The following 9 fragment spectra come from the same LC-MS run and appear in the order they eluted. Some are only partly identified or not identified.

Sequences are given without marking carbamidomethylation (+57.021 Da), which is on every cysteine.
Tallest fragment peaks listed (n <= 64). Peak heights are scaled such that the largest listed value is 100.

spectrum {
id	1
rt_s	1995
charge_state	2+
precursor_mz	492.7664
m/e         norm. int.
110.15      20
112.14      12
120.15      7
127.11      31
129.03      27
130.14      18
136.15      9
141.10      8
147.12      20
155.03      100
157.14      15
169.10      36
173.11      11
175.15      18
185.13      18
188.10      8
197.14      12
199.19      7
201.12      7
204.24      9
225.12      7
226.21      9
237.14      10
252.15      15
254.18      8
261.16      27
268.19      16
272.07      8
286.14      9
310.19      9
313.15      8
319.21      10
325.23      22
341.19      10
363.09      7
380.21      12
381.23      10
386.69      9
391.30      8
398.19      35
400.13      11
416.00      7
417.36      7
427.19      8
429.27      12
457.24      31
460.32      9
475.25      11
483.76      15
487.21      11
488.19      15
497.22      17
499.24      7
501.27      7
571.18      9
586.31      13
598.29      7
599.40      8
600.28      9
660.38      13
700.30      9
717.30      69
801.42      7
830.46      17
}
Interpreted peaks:
- 147.12: y1
- 261.16: y2
- 398.19: y3
- 497.22: y4
- 660.38: y5
- 717.30: y6
- 830.46: y7
- 155.03: b2
- 268.19: b3
- 325.23: b4
- 488.19: b5
- 129.03: y1-H2O
- 380.21: y3-H2O
- 700.30: y6-NH3
- 127.11: a2
- 483.76: precursor-H2O++
- 110.15: H immonium
- 136.15: Y immonium
Best hit: [+26.0157]-AGLGYVHNK 85%

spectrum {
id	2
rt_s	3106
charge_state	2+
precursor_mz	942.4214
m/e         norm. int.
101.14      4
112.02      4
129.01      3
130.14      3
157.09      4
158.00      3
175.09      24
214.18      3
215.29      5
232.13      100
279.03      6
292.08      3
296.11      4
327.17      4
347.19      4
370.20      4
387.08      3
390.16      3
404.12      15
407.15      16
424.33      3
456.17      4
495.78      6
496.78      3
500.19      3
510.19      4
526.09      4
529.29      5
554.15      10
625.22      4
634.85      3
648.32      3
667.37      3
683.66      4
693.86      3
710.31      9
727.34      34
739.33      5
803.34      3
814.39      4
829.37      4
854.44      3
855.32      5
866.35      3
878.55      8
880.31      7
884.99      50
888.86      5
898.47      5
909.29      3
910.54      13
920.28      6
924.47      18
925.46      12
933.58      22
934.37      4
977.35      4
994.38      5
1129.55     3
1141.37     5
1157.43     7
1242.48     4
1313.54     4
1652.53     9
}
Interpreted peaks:
- 175.09: y1
- 232.13: y2
- 347.19: y3
- 404.12: y4
- 727.34: y7
- 739.33: y13++
- 803.34: y14++
- 884.99: y15++
- 279.03: b2
- 407.15: b3
- 554.15: b4
- 625.22: b5
- 1157.43: b9
- 1652.53: b14
- 157.09: y1-H2O
- 214.18: y2-H2O
- 387.08: y4-NH3
- 710.31: y7-NH3
- 866.35: y8-NH3
- 994.38: y9-NH3
- 1242.48: y11-NH3
- 1313.54: y12-NH3
- 390.16: b3-NH3
- 855.32: b7-H2O
- 526.09: a4
- 1129.55: a9
- 933.58: precursor-H2O++
Best hit: DM[+31.9898]QFATFQRPPEGDGR 90%

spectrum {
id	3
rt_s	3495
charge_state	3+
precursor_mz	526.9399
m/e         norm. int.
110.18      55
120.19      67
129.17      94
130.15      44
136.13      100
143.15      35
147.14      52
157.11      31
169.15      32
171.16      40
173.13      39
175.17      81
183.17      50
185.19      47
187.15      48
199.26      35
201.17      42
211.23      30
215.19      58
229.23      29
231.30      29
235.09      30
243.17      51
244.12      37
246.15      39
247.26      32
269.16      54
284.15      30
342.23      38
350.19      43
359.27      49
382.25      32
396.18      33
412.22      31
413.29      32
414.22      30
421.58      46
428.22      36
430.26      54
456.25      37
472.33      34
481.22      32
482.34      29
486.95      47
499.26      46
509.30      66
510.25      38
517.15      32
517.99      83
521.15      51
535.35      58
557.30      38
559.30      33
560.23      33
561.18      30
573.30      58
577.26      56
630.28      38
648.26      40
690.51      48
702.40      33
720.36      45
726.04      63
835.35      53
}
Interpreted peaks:
- 175.17: y1
- 246.15: y2
- 359.27: y3
- 472.33: y4
- 573.30: y5
- 720.36: y6
- 835.35: y7
- 486.95: y8++
- 535.35: y9++
- 726.04: y11++
- 229.23: y2-NH3
- 430.26: b6++ or y10+++
- 521.15: precursor-H2O+++
- 110.18: H immonium
- 120.19: F immonium
- 136.13: Y immonium
Best hit: KYW[+31.9898]PHDFTLLAR 85%

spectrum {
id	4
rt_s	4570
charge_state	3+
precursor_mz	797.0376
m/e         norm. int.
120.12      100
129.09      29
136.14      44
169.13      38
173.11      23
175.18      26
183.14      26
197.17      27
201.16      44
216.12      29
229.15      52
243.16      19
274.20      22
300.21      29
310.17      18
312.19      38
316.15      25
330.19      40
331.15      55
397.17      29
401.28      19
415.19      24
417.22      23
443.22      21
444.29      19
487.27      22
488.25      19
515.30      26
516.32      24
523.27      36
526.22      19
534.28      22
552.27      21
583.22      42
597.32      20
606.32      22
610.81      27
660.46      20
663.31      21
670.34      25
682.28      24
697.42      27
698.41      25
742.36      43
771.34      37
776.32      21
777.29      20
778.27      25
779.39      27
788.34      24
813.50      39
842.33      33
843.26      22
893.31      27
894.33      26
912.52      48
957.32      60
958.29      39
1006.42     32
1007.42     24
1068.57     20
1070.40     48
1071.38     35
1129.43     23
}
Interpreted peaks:
- 523.27: y4
- 670.34: y5
- 771.34: y6
- 842.33: y7
- 957.32: y8
- 1070.40: y9
- 201.16: b2
- 330.19: b3
- 443.22: b4
- 742.36: b7
- 610.81: b11++
- 660.46: b12++
- 129.09: y1-H2O
- 183.14: b2-H2O
- 312.19: b3-H2O
- 597.32: b6-NH3
- 173.11: a2
- 136.14: Y immonium
- 843.26: y7 M+1
- 958.29: y8 M+1
- 1071.38: y9 M+1
Best hit: LSELGNQYSNNVLDATM[+15.9949]GW[+31.9898]TK 85%

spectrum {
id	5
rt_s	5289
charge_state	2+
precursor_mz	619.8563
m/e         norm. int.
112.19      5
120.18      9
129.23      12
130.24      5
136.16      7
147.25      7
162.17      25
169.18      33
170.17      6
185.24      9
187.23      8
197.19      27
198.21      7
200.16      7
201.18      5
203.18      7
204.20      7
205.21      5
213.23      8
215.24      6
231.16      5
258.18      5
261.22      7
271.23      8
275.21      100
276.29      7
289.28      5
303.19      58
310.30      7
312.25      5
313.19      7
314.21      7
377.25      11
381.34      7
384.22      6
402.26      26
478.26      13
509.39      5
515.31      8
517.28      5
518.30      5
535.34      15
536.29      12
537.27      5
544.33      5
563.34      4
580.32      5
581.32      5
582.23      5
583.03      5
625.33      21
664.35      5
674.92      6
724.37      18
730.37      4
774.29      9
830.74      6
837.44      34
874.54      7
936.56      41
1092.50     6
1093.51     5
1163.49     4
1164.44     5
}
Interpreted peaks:
- 147.25: y1
- 377.25: y3
- 478.26: y4
- 625.33: y5
- 313.19: y5++
- 724.37: y6
- 837.44: y7
- 936.56: y8
- 303.19: b2
- 402.26: b3
- 515.31: b4
- 1092.50: b9
- 129.23: y1-H2O
- 258.18: y2-H2O
- 384.22: b3-H2O
- 112.19: a1
- 275.21: a2
- 120.18: F immonium
- 136.16: Y immonium
- 1093.51: b9 M+1
Best hit: [+26.0157]-LYVLVFTTEK 50%

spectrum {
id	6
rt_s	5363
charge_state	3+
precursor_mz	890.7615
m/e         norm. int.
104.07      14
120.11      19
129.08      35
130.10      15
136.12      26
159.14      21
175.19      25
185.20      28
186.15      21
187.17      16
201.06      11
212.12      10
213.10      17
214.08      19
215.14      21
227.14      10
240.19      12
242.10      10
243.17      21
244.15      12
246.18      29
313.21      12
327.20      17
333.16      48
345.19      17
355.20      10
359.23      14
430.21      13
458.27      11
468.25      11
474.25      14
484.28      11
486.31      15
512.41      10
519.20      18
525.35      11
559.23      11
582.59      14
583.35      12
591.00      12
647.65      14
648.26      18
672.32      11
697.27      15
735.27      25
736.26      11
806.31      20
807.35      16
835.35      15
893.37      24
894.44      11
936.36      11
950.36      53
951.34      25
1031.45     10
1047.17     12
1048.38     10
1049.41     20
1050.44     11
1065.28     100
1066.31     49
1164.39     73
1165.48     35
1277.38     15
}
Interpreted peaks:
- 175.19: y1
- 246.18: y2
- 333.16: y3
- 519.20: y5
- 648.26: y6
- 735.27: y7
- 806.31: y8
- 893.37: y9
- 950.36: y10
- 1065.28: y11
- 1164.39: y12
- 582.59: y12++
- 243.17: b2
- 486.31: b4
- 672.32: b5
- 835.35: b6
- 936.36: b7
- 1049.41: b8
- 525.35: b8++
- 591.00: b9++
- 697.27: b11++
- 1031.45: b8-H2O
- 215.14: a2
- 104.07: M immonium
- 136.12: Y immonium
- 159.14: W immonium
- 736.26: y7 M+1
- 894.44: y9 M+1
- 951.34: y10 M+1
- 1050.44: b8 M+1
- 1066.31: y11 M+1
- 1165.48: y12 M+1
Best hit: IEKDWYTLMNVIVN[+0.9840]GSASEADSAR 95%

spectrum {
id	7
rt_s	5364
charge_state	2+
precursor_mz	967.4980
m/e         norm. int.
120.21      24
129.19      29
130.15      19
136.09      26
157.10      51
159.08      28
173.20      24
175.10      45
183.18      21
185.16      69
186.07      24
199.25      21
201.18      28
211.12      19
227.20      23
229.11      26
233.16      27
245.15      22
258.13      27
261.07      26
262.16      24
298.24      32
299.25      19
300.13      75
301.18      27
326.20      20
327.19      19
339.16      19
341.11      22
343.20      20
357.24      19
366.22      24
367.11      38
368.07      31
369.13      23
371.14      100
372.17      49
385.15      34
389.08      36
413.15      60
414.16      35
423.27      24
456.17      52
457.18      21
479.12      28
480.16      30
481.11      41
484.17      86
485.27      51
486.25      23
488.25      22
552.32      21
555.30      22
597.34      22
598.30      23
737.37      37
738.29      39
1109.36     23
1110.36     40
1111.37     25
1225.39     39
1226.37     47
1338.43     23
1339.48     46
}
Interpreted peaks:
- 175.10: y1
- 423.27: y3
- 552.32: y4
- 737.37: y6
- 555.30: y10++
- 185.16: b2
- 298.24: b3
- 413.15: b4
- 484.17: b5
- 597.34: b6
- 157.10: a2
- 120.21: F immonium
Best hit: AIIDAILN[+0.9840]GSLDNAETFR 90%

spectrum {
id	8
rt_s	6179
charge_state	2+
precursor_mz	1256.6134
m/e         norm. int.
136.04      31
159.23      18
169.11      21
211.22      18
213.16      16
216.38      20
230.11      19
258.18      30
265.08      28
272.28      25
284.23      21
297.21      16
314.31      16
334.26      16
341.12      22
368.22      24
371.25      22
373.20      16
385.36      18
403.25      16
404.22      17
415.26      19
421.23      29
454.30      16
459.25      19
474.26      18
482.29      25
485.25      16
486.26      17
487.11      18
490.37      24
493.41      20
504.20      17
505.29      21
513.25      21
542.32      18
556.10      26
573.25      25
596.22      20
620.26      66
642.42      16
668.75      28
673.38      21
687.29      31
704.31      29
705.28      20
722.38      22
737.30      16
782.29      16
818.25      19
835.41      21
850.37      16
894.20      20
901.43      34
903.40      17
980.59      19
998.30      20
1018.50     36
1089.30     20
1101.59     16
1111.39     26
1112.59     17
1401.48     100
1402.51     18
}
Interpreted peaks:
- 620.26: y4
- 1018.50: y7
- 1089.30: y8
- 1401.48: y11
- 258.18: b2
- 421.23: b3
- 722.38: b6
- 835.41: b7
- 998.30: b8
- 1111.39: b9
- 903.40: y6-H2O
- 403.25: b3-H2O
- 404.22: b3-NH3
- 504.20: b4-H2O
- 505.29: b4-NH3
- 704.31: b6-H2O
- 818.25: b7-NH3
- 980.59: b8-H2O
- 230.11: a2
- 136.04: Y immonium
- 159.23: W immonium
- 1402.51: y11 M+1
Best hit: QEYTSLLYIPSQAPWDLW[+31.9898]NR 40%

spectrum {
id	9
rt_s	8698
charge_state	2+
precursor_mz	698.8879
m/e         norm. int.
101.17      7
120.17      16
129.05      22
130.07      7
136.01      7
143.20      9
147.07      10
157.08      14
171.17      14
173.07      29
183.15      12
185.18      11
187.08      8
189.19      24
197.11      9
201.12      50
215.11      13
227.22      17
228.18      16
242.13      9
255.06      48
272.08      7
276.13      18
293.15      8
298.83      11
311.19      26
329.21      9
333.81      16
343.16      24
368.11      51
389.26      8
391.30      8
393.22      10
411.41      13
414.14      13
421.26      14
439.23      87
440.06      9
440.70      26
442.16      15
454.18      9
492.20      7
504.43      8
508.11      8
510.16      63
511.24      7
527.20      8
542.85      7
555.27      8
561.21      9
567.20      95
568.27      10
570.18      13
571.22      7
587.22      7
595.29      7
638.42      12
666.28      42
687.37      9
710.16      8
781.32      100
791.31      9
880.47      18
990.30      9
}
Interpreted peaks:
- 189.19: y2
- 276.13: y3
- 389.26: y4
- 255.06: b2
- 368.11: b3
- 439.23: b4
- 510.16: b5
- 567.20: b6
- 666.28: b7
- 781.32: b8
- 880.47: b9
- 421.26: b4-H2O
- 492.20: b5-H2O
- 440.06: b4 M+1
- 511.24: b5 M+1
- 568.27: b6 M+1
Best hit: [+26.0157]-LDLAAGVDVQISLG 90%

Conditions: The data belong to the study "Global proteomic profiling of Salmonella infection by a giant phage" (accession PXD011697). Sample: Salmonella phage SPN3US. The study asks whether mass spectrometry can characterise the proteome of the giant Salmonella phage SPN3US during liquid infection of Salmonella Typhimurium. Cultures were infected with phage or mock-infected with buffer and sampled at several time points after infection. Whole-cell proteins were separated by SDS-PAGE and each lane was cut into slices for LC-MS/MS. Recorded for this sample: material: cells; medium: M9CA medium with glucose. Proteins were subjected to digestion with trypsin. The mass spectrometer was Orbitrap Fusion Lumos. Fragment masses are of low resolution, good to about 0.5 m/z.